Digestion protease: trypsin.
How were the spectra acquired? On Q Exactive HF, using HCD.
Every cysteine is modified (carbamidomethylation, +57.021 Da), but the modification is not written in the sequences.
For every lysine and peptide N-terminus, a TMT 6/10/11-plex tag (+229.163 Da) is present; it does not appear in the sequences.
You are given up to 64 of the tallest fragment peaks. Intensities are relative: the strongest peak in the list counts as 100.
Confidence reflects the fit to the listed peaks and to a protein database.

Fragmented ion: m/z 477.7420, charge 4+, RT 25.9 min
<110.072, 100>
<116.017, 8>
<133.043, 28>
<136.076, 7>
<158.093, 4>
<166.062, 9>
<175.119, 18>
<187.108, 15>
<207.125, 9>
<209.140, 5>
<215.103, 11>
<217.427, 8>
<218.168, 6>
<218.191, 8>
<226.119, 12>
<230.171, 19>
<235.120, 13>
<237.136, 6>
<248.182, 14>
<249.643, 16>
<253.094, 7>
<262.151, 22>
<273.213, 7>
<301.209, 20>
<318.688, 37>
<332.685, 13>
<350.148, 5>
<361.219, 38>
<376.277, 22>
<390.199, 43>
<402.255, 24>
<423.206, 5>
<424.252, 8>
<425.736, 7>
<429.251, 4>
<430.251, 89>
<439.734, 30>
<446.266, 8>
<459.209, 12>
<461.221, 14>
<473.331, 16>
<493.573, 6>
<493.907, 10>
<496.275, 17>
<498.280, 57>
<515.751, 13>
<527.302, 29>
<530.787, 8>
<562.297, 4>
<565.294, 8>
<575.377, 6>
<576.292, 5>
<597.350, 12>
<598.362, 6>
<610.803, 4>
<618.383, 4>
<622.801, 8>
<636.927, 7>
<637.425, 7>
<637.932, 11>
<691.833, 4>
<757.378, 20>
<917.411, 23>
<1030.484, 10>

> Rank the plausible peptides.
AEPHDVLCCVHVSR
Conf.: confident, 99%

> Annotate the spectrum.
imm. H = 110.072 | imm. C(cam) = 133.043 | y1-NH3+ = 158.093 | y1+ = 175.119 | int VS = 187.108 | int PH-CO = 207.125 | int VH-CO = 209.140 | int DV = 215.103 | intact tag = 230.171 | int PH = 235.120 | int VH = 237.136 | y4++ = 249.643 | int HD = 253.094 | y2+ = 262.151 | a1+ = 273.213 | b1+ = 301.209 | b4++ = 332.685 | int PHD = 350.148 | y3+ = 361.219 | b5++ = 390.199 | a2+ = 402.255 | b2+ = 430.251 | b6++ = 439.734 | y7++ = 459.209 | y11+++ = 461.221 | y12+++ = 493.573 | y12+++ iso1 = 493.907 | b7++ = 496.275 | y4+ = 498.280 | y8++ = 515.751 | b3+ = 527.302 | int PHDVL = 562.297 | b8++ = 576.292 | y5+ = 597.350 | y10++ = 622.801 | y6+ = 757.378 | y7+ = 917.411

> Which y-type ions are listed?
y1, y2, y3, y4, y5, y6, y7, y8, y10, y11 and y12.

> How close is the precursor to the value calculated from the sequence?
+2.3 ppm, based on a calculated m/z of 477.7409.

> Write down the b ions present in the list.
b1, b2, b3, b4, b5, b6, b7 and b8.